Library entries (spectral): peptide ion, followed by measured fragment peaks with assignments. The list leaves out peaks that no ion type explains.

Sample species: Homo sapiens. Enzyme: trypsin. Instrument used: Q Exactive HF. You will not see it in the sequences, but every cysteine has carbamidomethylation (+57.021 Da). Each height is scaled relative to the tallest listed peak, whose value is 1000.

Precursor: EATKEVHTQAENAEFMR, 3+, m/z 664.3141
1. 102.055=261 a1
2. 110.072=908 imm(H)
3. 173.092=707 a2
4. 175.119=482 y1
5. 183.076=287 b2-H2O
6. 201.087=272 b2
7. 209.140=790 internal-VH-CO
8. 212.138=96 internal-TK-H2O
9. 230.113=328 internal-TQ
10. 230.151=258 internal-TK
11. 237.134=813 internal-VH
12. 284.125=64 b3-H2O
13. 301.153=65 internal-TQA
14. 366.179=94 internal-EVH
15. 389.199=97 b7-H2O++
16. 439.722=277 b8-H2O++
17. 453.230=535 y3
18. 503.749=92 b9-H2O++
19. 541.260=77 b5-H2O
20. 582.268=255 y4
21. 640.331=121 b6-H2O
22. 653.309=478 y5
23. 658.305=344 precursor-H2O+++
24. 667.303=108 y11++
25. 767.347=733 y6
26. 772.355=89 y13-H2O++
27. 777.386=106 b7-H2O
28. 781.359=72 y13++
29. 845.404=92 y14++
30. 896.398=619 y7
31. 967.435=1000 y8
32. 1078.450=99 y9-NH3
33. 1095.478=314 y9
34. 1196.526=322 y10
Reliability: 99%

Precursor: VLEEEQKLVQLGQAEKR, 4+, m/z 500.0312
1. 101.072=294 imm(Q)
2. 102.055=121 imm(E)
3. 175.119=496 y1
4. 185.165=1000 a2
5. 213.160=305 b2
6. 215.139=317 internal-LE-CO
7. 228.132=67 internal-VQ
8. 231.097=91 internal-EE-CO
9. 241.083=138 internal-EE-H2O
10. 243.134=231 internal-LE
11. 259.093=113 internal-EE
12. 303.214=325 y2
13. 344.692=125 y6++
14. 401.232=73 y7++
15. 432.260=88 y3
16. 456.749=92 y8-NH3++
17. 503.294=311 y4
18. 514.799=85 y9++
19. 631.352=244 y5
20. 688.371=811 y6
21. 755.427=74 y13-NH3++
22. 801.454=374 y7
23. 838.433=100 b7-H2O
24. 929.507=336 y8
25. 1028.575=107 y9
Reliability: 99%